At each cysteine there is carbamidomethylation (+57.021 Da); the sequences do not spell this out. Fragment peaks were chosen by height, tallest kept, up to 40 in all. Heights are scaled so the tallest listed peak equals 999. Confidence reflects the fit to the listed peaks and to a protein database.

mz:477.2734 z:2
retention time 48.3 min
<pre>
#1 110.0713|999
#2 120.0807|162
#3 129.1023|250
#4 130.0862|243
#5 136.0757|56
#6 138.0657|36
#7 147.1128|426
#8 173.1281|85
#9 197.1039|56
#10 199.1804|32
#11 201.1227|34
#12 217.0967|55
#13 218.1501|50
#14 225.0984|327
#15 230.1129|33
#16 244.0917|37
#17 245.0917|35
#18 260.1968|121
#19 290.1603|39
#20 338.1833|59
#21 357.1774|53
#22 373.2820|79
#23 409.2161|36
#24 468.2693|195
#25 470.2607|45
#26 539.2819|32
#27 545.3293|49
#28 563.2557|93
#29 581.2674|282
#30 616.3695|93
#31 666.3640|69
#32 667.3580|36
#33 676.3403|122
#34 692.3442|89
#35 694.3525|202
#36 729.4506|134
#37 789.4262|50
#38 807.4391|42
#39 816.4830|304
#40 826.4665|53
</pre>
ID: HSIAGDLLK
Reliability: high
Calculated mass: 952.5342 Da
Mass error: -2.0 ppm
Bond coverage: 7 of 8
Protein match: Uncharacterized protein (RvY_05747-1, A0A1D1UZ42)
Location: 148-156
Taxon: Ramazzottius varieornatus
Matched peaks: {"110.0713": "imm(H)", "129.1023": "y1-H2O", "130.0862": "y1-NH3", "147.1128": "y1", "173.1281": "internal SI-CO", "197.1039": "a2", "201.1227": "internal SI", "225.0984": "b2", "244.0917": "internal AGD", "260.1968": "y2", "338.1833": "b3", "357.1774": "internal IAGD", "373.2820": "y3", "409.2161": "b4", "468.2693": "precursor-H2O^2", "545.3293": "y5", "563.2557": "b6-H2O", "581.2674": "b6", "616.3695": "y6", "676.3403": "b7-H2O", "694.3525": "b7", "729.4506": "y7", "789.4262": "b8-H2O", "807.4391": "b8", "816.4830": "y8"}

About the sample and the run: Organisms in this study: Ramazzottius varieornatus and Hypsibius exemplaris. Two tardigrade species with different desiccation tolerance were compared by proteomics of their isolated storage cells, aiming to identify protein differences that could explain the tolerance disparity. Storage cells were isolated from starved adult animals of each species. Recorded for this sample: material: storage cells; treatment: starved 48 h. The proteins were cleaved with trypsin. Instrument: Orbitrap Exploris 480 (fragmentation by HCD).